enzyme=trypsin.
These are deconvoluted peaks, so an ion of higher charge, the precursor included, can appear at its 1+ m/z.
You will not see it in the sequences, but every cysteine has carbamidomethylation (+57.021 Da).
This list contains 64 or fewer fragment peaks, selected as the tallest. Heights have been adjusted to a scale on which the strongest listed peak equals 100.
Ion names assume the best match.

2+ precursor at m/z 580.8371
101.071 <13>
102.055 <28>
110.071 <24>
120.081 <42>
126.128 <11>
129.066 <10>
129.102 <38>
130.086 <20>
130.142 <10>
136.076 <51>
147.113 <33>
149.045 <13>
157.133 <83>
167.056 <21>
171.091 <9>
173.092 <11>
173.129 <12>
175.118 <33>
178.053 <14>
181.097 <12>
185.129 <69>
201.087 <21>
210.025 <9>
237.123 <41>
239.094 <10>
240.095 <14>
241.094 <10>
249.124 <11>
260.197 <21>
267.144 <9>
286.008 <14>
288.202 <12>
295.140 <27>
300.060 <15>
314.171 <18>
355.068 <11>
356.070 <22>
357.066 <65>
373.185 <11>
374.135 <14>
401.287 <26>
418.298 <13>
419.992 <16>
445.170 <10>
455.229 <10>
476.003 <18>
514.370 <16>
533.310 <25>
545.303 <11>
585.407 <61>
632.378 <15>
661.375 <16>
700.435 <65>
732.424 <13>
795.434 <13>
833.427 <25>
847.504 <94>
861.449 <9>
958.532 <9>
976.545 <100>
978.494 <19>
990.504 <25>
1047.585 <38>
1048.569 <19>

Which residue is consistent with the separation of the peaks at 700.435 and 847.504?
gap=147.069; residue=phenylalanine (F); residue mass=147.068

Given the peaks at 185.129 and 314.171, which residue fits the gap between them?
The interval measures 129.042 and matches glutamate (E), residue mass 129.043.

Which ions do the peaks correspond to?
y8 (976.545); y7 (847.504); a2 (157.133); b2 (185.129); y6 (700.435); y5 (585.407); imm. F (120.081); y9 (1047.585); y1 (175.118); imm. E (102.055); y3 (401.287); int(AE) (201.087); b3 (314.171); y4 (514.370); y2 (288.202); int(AE-CO) (173.092); y8-H2O (958.532)

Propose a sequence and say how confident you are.
#1 LAEFDALLIR (prob. 99%)

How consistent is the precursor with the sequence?
The error is -0.4 ppm relative to the theoretical m/z of 580.8373.

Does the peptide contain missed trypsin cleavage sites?
It has none.

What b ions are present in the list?
b2 and b3.

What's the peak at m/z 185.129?
m/z 185.129 is assigned as b2, that is, the first 2 residues (LA), charge 1+.